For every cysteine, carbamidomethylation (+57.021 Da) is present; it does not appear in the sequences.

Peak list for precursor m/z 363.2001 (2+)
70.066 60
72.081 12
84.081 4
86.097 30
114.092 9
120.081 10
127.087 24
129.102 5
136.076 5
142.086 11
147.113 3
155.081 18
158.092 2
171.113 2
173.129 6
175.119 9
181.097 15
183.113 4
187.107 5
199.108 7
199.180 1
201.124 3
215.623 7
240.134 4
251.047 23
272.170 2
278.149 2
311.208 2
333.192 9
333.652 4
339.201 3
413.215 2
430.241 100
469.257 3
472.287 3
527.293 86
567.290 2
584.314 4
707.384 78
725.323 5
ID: [+27.9949]-IGPPSAR
Probability correct: 85%
Modified residues: formylation on the N-terminus
Elemental formula: C31H52N10O10
Mass error: -1.6 ppm
Explained intensity: 67%
Backbone bonds with an ion: 4 of 6
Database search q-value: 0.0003
Matched peaks: 70.066 (immonium P) | 86.097 (immonium L/I) | 114.092 (a1+) | 127.087 (GP-CO internal) | 142.086 (b1+) | 155.081 (GP internal) | 158.092 (y1-NH3+) | 171.113 (a2+) | 175.119 (y1+) | 181.097 (b2-H2O+) | 199.108 (b2+) | 215.623 (y4++) | 278.149 (b3-H2O+) | 413.215 (y4-NH3+) | 430.241 (y4+) | 527.293 (y5+) | 567.290 (y6-NH3+) | 584.314 (y6+)

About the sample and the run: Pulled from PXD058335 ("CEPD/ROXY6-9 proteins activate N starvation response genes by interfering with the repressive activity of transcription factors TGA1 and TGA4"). Species: Arabidopsis thaliana. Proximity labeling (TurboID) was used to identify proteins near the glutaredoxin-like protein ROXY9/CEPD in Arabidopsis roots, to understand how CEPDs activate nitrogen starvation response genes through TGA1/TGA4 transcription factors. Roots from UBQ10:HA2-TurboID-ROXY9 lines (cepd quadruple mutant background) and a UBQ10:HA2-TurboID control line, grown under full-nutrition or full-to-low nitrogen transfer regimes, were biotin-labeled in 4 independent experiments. Conditions of this sample: strain: Col-0; material: root; treatment: biotin 150 µM, 1 h; extract: streptavidin pull-down of biotinylated proteins. Proteins were subjected to digestion with trypsin. Mass spectrometer used: Q Exactive HF. Where isotope peaks gave a fragment's charge, it was converted to its singly charged m/z.